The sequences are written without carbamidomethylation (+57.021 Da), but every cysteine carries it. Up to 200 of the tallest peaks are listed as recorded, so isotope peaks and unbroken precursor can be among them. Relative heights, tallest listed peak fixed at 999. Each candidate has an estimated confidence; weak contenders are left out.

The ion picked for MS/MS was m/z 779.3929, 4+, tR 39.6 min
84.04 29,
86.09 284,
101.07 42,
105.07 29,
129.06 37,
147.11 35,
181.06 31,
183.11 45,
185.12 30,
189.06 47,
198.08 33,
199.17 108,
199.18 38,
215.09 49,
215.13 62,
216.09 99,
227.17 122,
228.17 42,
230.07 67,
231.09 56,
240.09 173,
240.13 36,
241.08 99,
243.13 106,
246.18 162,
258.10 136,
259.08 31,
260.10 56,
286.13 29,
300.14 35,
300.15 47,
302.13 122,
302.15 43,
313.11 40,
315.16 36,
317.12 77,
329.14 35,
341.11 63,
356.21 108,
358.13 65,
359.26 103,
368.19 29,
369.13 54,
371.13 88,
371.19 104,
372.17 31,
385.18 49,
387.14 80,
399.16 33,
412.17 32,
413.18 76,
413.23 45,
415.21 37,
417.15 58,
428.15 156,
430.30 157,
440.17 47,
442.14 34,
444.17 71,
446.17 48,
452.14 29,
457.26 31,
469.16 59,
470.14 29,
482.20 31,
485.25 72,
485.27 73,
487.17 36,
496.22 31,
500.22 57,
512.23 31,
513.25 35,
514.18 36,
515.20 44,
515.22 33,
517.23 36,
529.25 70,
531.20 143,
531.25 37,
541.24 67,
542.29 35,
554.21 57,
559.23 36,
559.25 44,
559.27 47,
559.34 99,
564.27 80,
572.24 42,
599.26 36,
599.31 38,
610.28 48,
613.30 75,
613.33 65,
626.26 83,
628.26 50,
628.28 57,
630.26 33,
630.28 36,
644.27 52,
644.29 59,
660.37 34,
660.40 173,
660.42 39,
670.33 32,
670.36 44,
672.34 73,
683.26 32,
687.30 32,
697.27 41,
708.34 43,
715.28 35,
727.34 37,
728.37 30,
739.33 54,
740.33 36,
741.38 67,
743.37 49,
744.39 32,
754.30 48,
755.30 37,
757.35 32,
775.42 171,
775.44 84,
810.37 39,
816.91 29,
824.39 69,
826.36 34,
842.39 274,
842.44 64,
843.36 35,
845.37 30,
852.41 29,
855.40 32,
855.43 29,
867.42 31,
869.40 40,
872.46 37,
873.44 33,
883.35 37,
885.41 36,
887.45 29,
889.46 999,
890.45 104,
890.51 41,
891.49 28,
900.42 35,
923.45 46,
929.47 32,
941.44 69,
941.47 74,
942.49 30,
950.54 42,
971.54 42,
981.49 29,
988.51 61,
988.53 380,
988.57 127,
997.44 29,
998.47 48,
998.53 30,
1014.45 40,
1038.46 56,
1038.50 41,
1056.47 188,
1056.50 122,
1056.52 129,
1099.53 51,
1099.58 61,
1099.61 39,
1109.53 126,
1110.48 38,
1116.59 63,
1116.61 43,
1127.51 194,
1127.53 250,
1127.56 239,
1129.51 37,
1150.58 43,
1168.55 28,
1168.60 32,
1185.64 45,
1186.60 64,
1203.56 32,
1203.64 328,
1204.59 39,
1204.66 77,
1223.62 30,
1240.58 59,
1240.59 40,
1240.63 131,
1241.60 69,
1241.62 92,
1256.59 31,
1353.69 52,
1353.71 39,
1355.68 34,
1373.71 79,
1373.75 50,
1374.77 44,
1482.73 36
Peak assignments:
- 430.30: y4
- 559.34: y5
- 660.40: y6
- 775.42: y7
- 889.46: y8
- 988.53: y9
- 1116.59: y10
- 1203.64: y11
- 1373.71: y13
- 816.91: y15++
- 356.21: b3
- 670.33: b6
- 842.39: b8
- 941.47: b9
- 1056.50: b10
- 1127.53: b11
- 1240.59: b12
- 1353.69: b13
- 1482.73: b14
- 1099.58: y10-NH3
- 1186.60: y11-NH3
- 929.47: y17-NH3++
- 824.39: b8-H2O
- 923.45: b9-H2O
- 1038.46: b10-H2O
- 1109.53: b11-H2O
- 1110.48: b11-NH3
- 199.18: a2
- 1099.53: a11
- 302.13: internal TEA
- 315.16: internal SQV
- 444.17: internal EEQG
- 446.17: internal EQMG
- 101.07: Q immonium
Putative IDs:
1. LLEEQGGDVDALIEQMGLSQVNDTEAIVK (confidence 95%)
PTMs: none | Elemental formula: C132H220N34O50S | Calculated monoisotopic mass: 3113.5438 Da | Share of listed intensity explained: 32% | Backbone bonds with an ion: 18 of 28 | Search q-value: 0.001 | Species: Helicobacter pylori | Precursor neutral mass: 3113.542 Da

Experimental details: Experimental condition: organism: Helicobacter pylori. The protease here was trypsin.